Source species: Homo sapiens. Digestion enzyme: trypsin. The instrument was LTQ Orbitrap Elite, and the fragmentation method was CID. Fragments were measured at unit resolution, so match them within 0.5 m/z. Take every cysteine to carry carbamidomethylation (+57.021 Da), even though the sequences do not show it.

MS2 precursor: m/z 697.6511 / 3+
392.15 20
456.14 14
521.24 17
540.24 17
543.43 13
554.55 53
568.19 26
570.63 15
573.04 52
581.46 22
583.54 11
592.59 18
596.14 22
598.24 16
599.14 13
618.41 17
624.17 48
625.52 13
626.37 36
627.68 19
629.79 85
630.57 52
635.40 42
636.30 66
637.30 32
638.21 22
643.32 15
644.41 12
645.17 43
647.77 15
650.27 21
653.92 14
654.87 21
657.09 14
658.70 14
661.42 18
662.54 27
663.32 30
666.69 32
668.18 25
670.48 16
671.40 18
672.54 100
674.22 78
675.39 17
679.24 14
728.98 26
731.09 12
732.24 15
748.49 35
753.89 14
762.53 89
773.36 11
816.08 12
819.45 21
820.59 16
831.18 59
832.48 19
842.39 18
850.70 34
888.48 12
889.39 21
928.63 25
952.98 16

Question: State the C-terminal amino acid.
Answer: Residue: lysine (K).

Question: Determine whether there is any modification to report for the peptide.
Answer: None to report.

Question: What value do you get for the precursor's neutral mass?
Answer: The expression (m/z − 1.00728) × 3 evaluates to 2089.931 Da.

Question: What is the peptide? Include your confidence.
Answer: ADEDHYREQQALNESSAK
Confidence: 99%

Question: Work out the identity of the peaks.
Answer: 672.54 (b11++), 762.53 (y13++), 674.22 (y17+++), 831.18 (y14++), 554.55 (y14+++), 573.04 (b9++), 635.40 (y6), 748.49 (y7), 850.70 (b14++), 568.19 (b5), 728.98 (b12++), 819.45 (y8), 392.15 (y4), 521.24 (y5), 952.98 (y16++), 888.48 (y15++)

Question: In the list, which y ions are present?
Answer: y4, y5, y6, y7, y8, y13, y14, y15, y16 and y17.